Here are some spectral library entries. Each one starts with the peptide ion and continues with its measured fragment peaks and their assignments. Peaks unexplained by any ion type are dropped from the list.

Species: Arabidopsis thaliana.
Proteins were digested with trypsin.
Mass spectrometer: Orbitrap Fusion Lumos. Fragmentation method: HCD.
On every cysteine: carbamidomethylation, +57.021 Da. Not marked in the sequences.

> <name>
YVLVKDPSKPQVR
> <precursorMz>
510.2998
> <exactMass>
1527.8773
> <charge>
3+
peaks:
112.086[25](Imm-R-NH3)  136.075[999](Imm-Y)  175.119[172](y1+)
235.144[461](a2+)  250.153[61](y4++)  263.139[211](b2+)
313.186[59](internal PSK)  343.199[44](internal VKD)  376.221[69](b3+)
406.243[243](y7++)  456.281[109](internal LVKD)  463.757[75](y8++)
499.299[299](y4+)  527.804[154](y9++)  633.882[189](y11++)
714.420[78](y6+)  718.413[56](b6+)  811.478[465](y7+)
926.499[121](y8+)
Assignment confidence: 99%

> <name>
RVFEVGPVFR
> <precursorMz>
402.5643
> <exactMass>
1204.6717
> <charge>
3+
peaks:
112.087[45](Imm-R-NH3)  120.080[283](b2-NH3++)  158.092[58](y1-NH3+)
175.118[403](y1+)  228.182[58](a2+)  254.150[58](internal VGP)
256.176[115](b2+)  259.657[167](y4++)  305.160[145](y2-NH3+)
322.186[214](y2+)  375.250[127](a3+)  421.255[404](y3+)
504.292[357](a4+)  518.310[301](y4+)  532.288[999](b4+)
575.329[447](y5+)  688.382[83](b6+)
Assignment confidence: 99%

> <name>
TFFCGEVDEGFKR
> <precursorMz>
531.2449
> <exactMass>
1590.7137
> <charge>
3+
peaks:
120.080[503](Imm-F)  133.043[39](Imm-C(cam))  158.093[33](y1-NH3+)
159.076[22](internal GE-CO)  175.118[165](y1+)  187.070[46](internal GE)
218.058[48](internal CG)  221.128[999](a2+)  249.123[188](b2+)
280.110[61](internal FC-CO)  303.214[35](y2+)  308.107[112](internal FC)
309.672[47](y5-H2O++)  318.676[52](y5++)  347.102[157](internal CGE)
425.722[32](y7++)  494.168[29](internal FCGE)  507.304[108](y4+)
518.758[123](y9++)  589.766[44](y10-H2O++)  598.773[205](y10++)
618.328[43](y5-H2O+)  636.349[210](y5+)  672.309[56](y11++)
672.807[78](y11++ isotope)  751.374[304](y6+)  850.445[184](y7+)
979.486[91](y8+)  1019.485[37](y9-NH3+)  1036.506[383](y9+)
1196.535[59](y10+)
Assignment confidence: 99%

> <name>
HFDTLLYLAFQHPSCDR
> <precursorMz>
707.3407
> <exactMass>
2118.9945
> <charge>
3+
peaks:
110.071[744](Imm-H)  120.080[381](Imm-F)  136.075[610](Imm-Y)
175.118[285](y1+)  257.139[337](a2+)  285.134[293](b2+)
312.155[117](internal DTL-H2O)  330.165[69](internal DTL)  364.151[77](internal FDT)
386.162[126](y6++)  443.248[70](internal DTLL)  559.249[77](y9++)
614.299[185](b5+)  617.236[88](y5-NH3+)  634.261[999](y5+)
727.377[335](b6+)  771.321[298](y6+)  890.440[320](b7+)
899.381[219](y7+)  1003.517[165](b8+)  1046.449[263](y8+)
1074.559[103](b9+)  1117.481[302](y9+)  1230.563[135](y10+)
1393.638[140](y11+)  1394.634[160](y11+ isotope)
Assignment confidence: 99%

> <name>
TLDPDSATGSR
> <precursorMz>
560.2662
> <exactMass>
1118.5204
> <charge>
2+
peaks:
112.087[19](Imm-R-NH3)  129.111[13](Imm-R)  141.066[31](internal SA-H2O)
158.092[36](y1-NH3+)  159.075[17](internal SA)  175.118[166](y1+)
185.091[69](internal DP-CO)  187.143[882](a2+)  197.129[25](b2-H2O+)
201.124[55](internal LD-CO)  213.086[78](internal DP)  215.138[243](b2+)
229.118[57](internal LD)  230.113[24](internal ATG)  319.171[32](y3+)
330.165[121](b3+)  386.681[25](y8-H2O++)  395.687[167](y8++)
403.194[28](y4-NH3+)  420.218[89](y4+)  453.203[29](y9++)
491.254[58](y5+)  578.287[385](y6+)  675.298[26](y7-H2O+)
693.313[196](y7+)  772.352[59](y8-H2O+)  790.365[999](y8+)
905.391[384](y9+)
Assignment confidence: 99%